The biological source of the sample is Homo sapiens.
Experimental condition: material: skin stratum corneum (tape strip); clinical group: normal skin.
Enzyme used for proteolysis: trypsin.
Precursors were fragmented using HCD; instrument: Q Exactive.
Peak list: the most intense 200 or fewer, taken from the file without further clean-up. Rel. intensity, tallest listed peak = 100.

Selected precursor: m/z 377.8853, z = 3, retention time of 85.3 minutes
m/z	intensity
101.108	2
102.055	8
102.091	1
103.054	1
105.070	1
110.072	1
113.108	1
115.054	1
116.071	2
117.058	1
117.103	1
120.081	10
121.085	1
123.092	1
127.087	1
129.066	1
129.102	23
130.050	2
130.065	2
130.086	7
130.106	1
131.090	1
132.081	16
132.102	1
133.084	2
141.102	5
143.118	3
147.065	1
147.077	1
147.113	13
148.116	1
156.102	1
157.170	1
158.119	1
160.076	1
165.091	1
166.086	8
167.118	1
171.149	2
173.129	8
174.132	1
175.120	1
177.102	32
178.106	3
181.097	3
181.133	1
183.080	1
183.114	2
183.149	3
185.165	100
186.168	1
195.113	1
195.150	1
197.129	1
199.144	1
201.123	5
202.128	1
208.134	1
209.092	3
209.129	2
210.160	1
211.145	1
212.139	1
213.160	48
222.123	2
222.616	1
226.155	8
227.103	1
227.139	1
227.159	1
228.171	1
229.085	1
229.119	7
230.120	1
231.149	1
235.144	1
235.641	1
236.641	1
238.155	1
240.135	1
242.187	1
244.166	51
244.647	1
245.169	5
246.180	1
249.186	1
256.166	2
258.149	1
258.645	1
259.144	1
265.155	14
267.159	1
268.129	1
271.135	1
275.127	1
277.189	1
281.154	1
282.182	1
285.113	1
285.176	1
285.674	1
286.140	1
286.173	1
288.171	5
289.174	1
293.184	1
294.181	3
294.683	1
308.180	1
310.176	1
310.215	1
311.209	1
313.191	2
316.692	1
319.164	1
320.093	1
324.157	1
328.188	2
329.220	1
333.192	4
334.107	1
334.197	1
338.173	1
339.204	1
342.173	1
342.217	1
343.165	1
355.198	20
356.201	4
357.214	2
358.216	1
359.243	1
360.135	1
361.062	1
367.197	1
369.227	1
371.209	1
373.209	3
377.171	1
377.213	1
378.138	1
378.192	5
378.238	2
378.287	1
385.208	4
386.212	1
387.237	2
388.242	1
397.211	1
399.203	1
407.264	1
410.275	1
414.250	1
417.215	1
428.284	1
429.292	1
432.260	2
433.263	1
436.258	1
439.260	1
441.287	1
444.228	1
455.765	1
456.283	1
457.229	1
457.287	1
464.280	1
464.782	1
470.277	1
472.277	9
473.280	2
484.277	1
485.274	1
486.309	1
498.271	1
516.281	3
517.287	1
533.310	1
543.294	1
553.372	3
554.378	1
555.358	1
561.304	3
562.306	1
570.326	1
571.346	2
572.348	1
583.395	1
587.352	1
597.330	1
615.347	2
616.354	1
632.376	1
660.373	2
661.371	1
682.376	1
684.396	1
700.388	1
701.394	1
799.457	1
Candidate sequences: {"(cam)-FKVEVVEPK": "85%", "something else": "15%"}
Modified residues: carbamidomethylation on the N-terminus
Molecular formula: C53H86N12O15
Share of listed intensity explained: 42%
Bonds covered: 8 of 8
Source protein: Alpha-2-macroglobulin-like protein 1 (A2ML1, A8K2U0)
Protein positions: 219-227
Order taken from the database: none
Annotated peaks: 147.11 y_1 +K, 244.17 y_2 +P, 373.21 y_3 +E, 472.28 y_4 +V, 236.64 y_4^2, 571.35 y_5 +V, 700.39 y_6 +E, 799.46 y_7 +V, 267.16 y_7^3, 464.28 y_8^2 +K, 333.19 b_2 +(cam)-FK, 432.26 b_3 +V, 561.30 b_4 +E, 281.15 b_4^2, 660.37 b_5 +V, 129.10 y_1-H2O, 130.09 y_1-NH3, 226.16 y_2-H2O, 227.14 y_2-NH3, 355.20 y_3-H2O, 682.38 y_6-H2O, 455.77 y_8-NH3^2, 414.25 b_3-H2O, 543.29 b_4-H2O, 177.10 a_1, 533.31 a_4, 632.38 a_5, 310.18 internal VEV-H2O, 328.19 internal VEV, 339.20 internal KVE-H2O, 357.21 internal KVE, 456.28 internal KVEV, 457.23 internal EVVE, 101.11 imm(K), 102.06 imm(E), 120.08 imm(F), 121.09 imm(F) isotope, 131.09 y_1-NH3 isotope, 148.12 y_1 isotope, 178.11 a_1 isotope, 227.16 y_2-H2O isotope, 245.17 y_2 isotope, 334.20 b_2 isotope, 356.20 y_3-H2O isotope, 358.22 internal KVE isotope, 433.26 b_3 isotope, 457.29 internal KVEV isotope, 464.78 y_8^2 isotope, 473.28 y_4 isotope, 562.31 b_4 isotope, 572.35 y_5 isotope, 661.37 b_5 isotope, 701.39 y_6 isotope